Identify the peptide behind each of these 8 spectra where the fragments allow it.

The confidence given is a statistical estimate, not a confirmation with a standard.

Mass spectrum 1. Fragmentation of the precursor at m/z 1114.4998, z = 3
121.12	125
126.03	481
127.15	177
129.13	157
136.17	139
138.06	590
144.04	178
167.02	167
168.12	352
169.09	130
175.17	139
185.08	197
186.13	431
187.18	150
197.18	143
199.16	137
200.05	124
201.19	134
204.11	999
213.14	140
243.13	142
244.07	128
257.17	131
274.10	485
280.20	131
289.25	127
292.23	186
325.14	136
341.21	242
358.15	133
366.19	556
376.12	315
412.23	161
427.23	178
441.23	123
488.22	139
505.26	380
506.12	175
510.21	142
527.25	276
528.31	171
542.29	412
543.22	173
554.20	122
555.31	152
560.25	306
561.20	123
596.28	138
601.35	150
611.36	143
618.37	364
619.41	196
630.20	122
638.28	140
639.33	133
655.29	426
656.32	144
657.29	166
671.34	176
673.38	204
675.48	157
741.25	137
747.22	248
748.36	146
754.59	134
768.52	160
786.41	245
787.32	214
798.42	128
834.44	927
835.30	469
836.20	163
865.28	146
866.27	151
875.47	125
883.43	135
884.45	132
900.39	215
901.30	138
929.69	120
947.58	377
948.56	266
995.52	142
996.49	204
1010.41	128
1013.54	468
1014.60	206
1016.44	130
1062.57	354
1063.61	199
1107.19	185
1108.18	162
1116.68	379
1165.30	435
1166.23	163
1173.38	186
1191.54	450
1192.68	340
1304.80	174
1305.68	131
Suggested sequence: DSQQTLINIPS(ph)LNDSDSEIEDISEIESNR (confidence 45%); else DSQQTLINIPSLNDS(ph)DSEIEDISEIESNR (confidence 30%); else DSQQTLINIPSLNDSDS(ph)EIEDISEIESNR (confidence 25%)
The doubt is over which residue is modified.
Protein's organism: Homo sapiens; Measured neutral mass: 3340.478 Da
What each peak is (top candidate): [(834.44, "y7"), (835.30, "y7 13C"), (1013.54, "b9"), (1191.54, "y10"), (1165.30, "y20++"), (655.29, "b6-H2O"), (505.26, "y4"), (1116.68, "y19++"), (947.58, "y8"), (618.37, "y5"), (1062.57, "y9"), (1192.68, "y10 13C"), (376.12, "y3"), (560.25, "b5"), (948.56, "y8 13C"), (786.41, "b7"), (900.39, "b8"), (1014.60, "b9 13C"), (673.38, "b6"), (996.49, "b9-NH3"), (1063.61, "y9 13C"), (185.08, "b2-H2O"), (619.41, "y5 13C"), (1304.80, "y11"), (601.35, "y5-NH3"), (995.52, "b9-H2O"), (175.17, "y1"), (488.22, "y4-NH3"), (596.28, "y10++"), (901.30, "b8 13C"), (883.43, "b8-NH3"), (1305.68, "y11 13C"), (289.25, "y2"), (441.23, "b4-H2O"), (561.20, "b5 13C")]

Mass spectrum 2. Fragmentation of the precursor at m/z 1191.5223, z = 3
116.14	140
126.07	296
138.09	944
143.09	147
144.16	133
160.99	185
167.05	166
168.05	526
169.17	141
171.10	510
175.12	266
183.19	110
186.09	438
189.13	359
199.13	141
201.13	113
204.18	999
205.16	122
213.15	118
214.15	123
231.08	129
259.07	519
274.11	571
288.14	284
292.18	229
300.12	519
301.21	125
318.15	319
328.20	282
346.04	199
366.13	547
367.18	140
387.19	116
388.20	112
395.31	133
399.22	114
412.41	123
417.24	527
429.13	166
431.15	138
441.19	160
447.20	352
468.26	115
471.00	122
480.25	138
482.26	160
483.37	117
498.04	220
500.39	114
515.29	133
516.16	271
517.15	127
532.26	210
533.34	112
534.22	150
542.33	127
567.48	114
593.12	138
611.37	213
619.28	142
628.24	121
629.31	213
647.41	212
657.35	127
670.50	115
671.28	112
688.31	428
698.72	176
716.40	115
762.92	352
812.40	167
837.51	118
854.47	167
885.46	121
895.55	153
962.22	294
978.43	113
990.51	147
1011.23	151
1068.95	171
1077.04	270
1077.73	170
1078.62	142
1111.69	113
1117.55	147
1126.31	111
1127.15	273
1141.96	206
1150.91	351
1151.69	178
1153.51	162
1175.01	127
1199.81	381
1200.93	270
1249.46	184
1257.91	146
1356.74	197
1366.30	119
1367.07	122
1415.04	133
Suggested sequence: STEESLSEDVFTESELS(ph)PIREELVS(ph)SDELR (confidence 90%)
Monoisotopic mass: 3571.5380 Da; Precursor mass error: +2.0 ppm; Protein's organism: Homo sapiens; Measured neutral mass: 3571.545 Da
What each peak is: [(417.24, "y3"), (300.12, "b3-H2O"), (171.10, "b2-H2O"), (688.31, "y6-H3PO4"), (1199.81, "y20-H3PO4++"), (189.13, "b2"), (762.92, "y13-H3PO4++"), (447.20, "b4"), (318.15, "b3"), (288.14, "y2"), (516.16, "b5-H2O"), (175.12, "y1"), (647.41, "b6"), (532.26, "y4"), (160.99, "a2"), (429.13, "b4-H2O"), (895.55, "y14++"), (534.22, "b5"), (619.28, "y5"), (515.29, "y4-NH3 or y9-H3PO4++"), (517.15, "b5-H2O 13C"), (1175.01, "y19++ or b21-H3PO4++"), (885.46, "y7"), (716.40, "b7-H2O"), (399.22, "y3-H2O"), (978.43, "b9")]

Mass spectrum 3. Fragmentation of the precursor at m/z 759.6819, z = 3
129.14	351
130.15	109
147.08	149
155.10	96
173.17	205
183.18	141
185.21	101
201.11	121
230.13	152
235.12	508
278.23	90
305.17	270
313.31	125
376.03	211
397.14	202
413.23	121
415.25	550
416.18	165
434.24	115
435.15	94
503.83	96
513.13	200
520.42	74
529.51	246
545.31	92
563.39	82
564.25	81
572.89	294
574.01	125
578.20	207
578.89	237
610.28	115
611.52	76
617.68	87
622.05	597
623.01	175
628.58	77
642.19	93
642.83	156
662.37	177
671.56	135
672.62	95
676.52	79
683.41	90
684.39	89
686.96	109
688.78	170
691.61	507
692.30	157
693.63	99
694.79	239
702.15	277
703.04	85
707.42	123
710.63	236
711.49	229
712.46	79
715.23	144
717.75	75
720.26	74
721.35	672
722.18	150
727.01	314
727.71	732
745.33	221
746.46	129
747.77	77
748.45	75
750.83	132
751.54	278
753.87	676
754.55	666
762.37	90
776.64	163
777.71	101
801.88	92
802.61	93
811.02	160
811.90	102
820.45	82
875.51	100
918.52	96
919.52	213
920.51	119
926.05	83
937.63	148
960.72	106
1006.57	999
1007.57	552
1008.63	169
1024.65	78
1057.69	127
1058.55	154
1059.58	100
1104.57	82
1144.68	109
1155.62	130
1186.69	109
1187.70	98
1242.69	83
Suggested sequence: EAETKS(ph)PLVSPSKS(ph)LEEGTK (confidence 75%); else EAETKS(ph)PLVSPS(ph)KSLEEGTK (confidence 15%); else EAET(ph)KSPLVSPSKS(ph)LEEGTK (confidence 5%)
The doubt is over which residue is modified.
Protein's organism: Homo sapiens; Measured neutral mass: 2276.024 Da
What each peak is (top candidate): [(1006.57, "b18-H2O++"), (753.87, "precursor-H2O+++"), (622.05, "y11++"), (415.25, "y11+++ or y12-H3PO4+++"), (129.14, "y1-H2O"), (727.01, "precursor-H3PO4+++"), (305.17, "y3"), (745.33, "y7-H3PO4"), (578.20, "y10++"), (173.17, "a2"), (776.64, "y14++"), (1058.55, "y9"), (230.13, "y2-H2O"), (147.08, "y1"), (671.56, "y12++"), (1155.62, "y10"), (746.46, "y7-H3PO4 13C"), (201.11, "b2"), (610.28, "b11++"), (434.24, "y4"), (1059.58, "y9 13C"), (1242.69, "y11"), (563.39, "y5"), (676.52, "y6"), (1024.65, "b10-H3PO4"), (717.75, "b13++")]

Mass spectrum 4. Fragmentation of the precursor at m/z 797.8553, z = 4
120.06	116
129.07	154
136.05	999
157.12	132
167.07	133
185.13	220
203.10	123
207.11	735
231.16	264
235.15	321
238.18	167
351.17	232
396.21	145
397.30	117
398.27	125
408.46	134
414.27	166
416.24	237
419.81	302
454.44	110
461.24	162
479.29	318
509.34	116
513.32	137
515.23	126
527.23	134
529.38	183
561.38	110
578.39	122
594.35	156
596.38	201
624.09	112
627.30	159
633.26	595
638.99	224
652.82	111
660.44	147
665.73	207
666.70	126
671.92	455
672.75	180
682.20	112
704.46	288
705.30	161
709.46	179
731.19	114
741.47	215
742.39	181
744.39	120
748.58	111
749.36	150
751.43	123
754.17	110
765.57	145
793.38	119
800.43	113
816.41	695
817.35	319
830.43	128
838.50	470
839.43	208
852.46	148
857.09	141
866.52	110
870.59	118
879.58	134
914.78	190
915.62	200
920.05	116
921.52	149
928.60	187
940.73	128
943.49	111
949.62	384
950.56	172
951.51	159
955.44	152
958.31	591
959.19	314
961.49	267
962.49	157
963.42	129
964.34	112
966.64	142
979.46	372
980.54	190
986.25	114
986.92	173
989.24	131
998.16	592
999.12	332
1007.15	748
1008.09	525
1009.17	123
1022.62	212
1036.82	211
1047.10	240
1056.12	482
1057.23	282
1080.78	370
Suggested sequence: TEATQGLDYVPSAGTIS(ph)PTS(ph)SLEEDKGFK (confidence 40%); else TEATQGLDYVPSAGTIS(ph)PTSS(ph)LEEDKGFK (confidence 30%); else TEATQGLDYVPSAGTIS(ph)PT(ph)SSLEEDKGFK (confidence 10%); else TEATQGLDYVPSAGTISPT(ph)S(ph)SLEEDKGFK (confidence 5%); else anything else (confidence 15%)
The doubt is over which residue is modified.
Protein's organism: Homo sapiens; Measured neutral mass: 3187.392 Da
What each peak is (top candidate): [(136.05, "imm. Y"), (1007.15, "y19-H3PO4++ or y18++"), (816.41, "b8"), (1056.12, "y19++"), (979.46, "b9"), (817.35, "b8 13C"), (479.29, "y4"), (961.49, "b9-H2O"), (231.16, "b2"), (351.17, "y3"), (980.54, "b9 13C"), (928.60, "y16++"), (962.49, "b9-H2O 13C"), (594.35, "y5"), (852.46, "y7"), (203.10, "a2"), (120.06, "imm. F")]

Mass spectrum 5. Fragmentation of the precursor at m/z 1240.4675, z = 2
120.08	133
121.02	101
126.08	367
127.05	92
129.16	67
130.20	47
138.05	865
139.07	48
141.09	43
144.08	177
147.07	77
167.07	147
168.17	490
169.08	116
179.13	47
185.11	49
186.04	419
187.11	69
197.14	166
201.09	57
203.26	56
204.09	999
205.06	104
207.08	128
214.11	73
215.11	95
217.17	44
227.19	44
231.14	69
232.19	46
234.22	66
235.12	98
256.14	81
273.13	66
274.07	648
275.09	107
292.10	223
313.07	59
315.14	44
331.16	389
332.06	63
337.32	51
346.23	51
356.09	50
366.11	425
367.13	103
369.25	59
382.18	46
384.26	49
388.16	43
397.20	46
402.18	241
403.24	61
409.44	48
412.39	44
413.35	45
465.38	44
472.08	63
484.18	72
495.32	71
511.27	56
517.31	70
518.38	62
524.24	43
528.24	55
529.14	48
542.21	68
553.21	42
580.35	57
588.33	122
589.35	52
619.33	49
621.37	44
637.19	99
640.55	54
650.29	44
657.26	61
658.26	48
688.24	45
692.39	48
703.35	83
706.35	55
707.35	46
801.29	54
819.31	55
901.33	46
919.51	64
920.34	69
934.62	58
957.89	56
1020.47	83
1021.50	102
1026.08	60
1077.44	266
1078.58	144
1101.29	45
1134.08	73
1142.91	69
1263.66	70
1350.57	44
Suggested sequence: no reliable match
Measured neutral mass: 2478.920 Da

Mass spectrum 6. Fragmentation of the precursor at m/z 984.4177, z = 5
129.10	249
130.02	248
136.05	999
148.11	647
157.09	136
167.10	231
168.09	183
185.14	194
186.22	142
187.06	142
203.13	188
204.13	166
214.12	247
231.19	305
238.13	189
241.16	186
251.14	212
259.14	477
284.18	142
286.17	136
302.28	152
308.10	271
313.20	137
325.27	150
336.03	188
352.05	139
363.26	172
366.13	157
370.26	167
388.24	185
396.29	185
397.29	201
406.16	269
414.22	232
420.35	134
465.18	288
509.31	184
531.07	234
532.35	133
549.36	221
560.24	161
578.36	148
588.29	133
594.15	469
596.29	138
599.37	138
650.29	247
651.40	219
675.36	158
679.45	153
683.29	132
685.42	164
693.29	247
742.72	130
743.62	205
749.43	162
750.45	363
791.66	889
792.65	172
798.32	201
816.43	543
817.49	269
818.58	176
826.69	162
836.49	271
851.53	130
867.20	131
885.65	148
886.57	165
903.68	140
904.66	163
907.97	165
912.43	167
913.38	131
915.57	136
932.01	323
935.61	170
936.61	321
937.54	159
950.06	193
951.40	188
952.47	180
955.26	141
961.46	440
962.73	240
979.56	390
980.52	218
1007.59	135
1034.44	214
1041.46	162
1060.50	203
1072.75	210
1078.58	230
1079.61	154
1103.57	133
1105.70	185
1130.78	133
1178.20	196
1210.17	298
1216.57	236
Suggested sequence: no reliable match
Measured neutral mass: 4917.052 Da

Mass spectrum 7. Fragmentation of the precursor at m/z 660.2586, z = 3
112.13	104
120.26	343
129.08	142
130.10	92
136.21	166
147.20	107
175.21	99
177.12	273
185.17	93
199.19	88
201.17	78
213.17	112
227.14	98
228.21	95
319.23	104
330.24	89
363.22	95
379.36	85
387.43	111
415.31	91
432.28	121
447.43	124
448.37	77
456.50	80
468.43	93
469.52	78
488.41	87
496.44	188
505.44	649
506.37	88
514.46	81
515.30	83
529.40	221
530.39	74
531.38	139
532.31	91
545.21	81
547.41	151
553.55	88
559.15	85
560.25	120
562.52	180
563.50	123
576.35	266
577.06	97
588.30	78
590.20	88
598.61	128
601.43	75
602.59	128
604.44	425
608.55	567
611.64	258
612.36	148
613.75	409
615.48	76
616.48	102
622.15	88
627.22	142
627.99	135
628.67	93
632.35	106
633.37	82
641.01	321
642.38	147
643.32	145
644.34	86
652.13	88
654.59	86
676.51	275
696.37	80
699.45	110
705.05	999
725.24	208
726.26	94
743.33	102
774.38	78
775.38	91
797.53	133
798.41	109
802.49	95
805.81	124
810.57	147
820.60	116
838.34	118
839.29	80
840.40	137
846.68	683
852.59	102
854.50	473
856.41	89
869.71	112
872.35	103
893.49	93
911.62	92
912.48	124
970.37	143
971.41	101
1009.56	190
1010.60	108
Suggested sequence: S(ph)HSS(ph)PSLNPDTS(ph)PITAK (confidence 40%); else SHS(ph)S(ph)PSLNPDTS(ph)PITAK (confidence 20%); else S(ph)HS(ph)SPSLNPDTS(ph)PITAK (confidence 10%); else S(ph)HSS(ph)PSLNPDT(ph)SPITAK (confidence 5%); else anything else (confidence 25%)
The doubt is over which residue is modified.
Measured neutral mass: 1977.754 Da
What each peak is (top candidate): [(505.44, "y9++"), (613.75, "y12-H3PO4++"), (529.40, "y5"), (725.24, "b6-H2O or b13-H3PO4++"), (1009.56, "y9"), (562.52, "y10++"), (642.38, "b11++"), (970.37, "b8"), (797.53, "y7"), (912.48, "y8"), (432.28, "y4"), (838.34, "b7-H2O or y15++"), (699.45, "y7-H3PO4"), (1010.60, "y9 13C"), (147.20, "y1"), (319.23, "y3"), (872.35, "b8-H3PO4 or b15-H2O++"), (743.33, "b6"), (971.41, "b8 13C"), (856.41, "b7"), (559.15, "b4"), (696.37, "y6"), (201.17, "y2-NH3"), (774.38, "b13++"), (530.39, "y5 13C")]

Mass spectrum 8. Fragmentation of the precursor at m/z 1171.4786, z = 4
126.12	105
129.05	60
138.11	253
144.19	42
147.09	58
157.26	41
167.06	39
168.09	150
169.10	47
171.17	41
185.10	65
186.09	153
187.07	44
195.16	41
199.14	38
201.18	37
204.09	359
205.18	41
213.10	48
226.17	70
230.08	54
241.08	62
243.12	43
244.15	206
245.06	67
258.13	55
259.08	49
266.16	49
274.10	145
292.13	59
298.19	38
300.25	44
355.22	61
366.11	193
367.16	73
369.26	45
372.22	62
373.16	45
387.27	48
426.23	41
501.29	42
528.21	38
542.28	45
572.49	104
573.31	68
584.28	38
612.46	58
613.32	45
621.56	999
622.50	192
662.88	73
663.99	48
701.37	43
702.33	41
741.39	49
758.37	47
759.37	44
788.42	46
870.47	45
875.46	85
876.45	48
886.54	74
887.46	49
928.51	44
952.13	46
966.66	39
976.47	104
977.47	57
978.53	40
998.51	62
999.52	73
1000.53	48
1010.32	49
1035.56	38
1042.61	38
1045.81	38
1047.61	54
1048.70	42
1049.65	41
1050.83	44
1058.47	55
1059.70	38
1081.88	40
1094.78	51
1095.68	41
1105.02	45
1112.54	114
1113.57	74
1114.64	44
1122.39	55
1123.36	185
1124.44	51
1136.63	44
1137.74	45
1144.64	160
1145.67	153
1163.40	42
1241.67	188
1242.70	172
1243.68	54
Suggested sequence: LAEGEEEKPEPDISS(ph)EES(ph)VSTVEEQENET(ph)PPATSSEAEQPK (confidence 5%); else LAEGEEEKPEPDIS(ph)S(ph)EESVSTVEEQENET(ph)PPATSSEAEQPK (confidence 5%); else LAEGEEEKPEPDISSEES(ph)VS(ph)TVEEQENET(ph)PPATSSEAEQPK (confidence 5%); else LAEGEEEKPEPDIS(ph)SEES(ph)VSTVEEQENET(ph)PPATSSEAEQPK (confidence 5%); else anything else (confidence 80%)
The doubt is over which residue is modified.
Measured neutral mass: 4681.885 Da
What each peak is (top candidate): [(621.56, "y12++"), (244.15, "y2"), (1241.67, "y12"), (1242.70, "y12 13C"), (1144.64, "y11"), (1112.54, "b10"), (572.49, "y5"), (976.47, "y9"), (875.46, "y8"), (886.54, "b8"), (1113.57, "b10 13C"), (226.17, "y2-H2O"), (185.10, "b2"), (372.22, "y3"), (355.22, "y3-NH3"), (147.09, "y1"), (1047.61, "y10"), (887.46, "b8 13C"), (876.45, "y8 13C"), (758.37, "b7"), (788.42, "y7"), (701.37, "y6"), (1048.70, "y10 13C"), (501.29, "y4")]

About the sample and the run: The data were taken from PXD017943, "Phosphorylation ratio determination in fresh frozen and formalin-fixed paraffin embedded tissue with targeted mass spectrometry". Derived from Homo sapiens. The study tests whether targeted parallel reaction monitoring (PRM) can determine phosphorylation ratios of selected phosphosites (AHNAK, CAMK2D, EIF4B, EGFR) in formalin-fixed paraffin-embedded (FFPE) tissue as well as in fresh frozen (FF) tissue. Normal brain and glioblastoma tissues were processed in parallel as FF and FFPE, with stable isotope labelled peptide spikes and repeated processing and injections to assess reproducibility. Tandem mass spectra were obtained on Orbitrap Fusion Lumos. Low-resolution MS/MS; allow 0.5 m/z on fragment masses.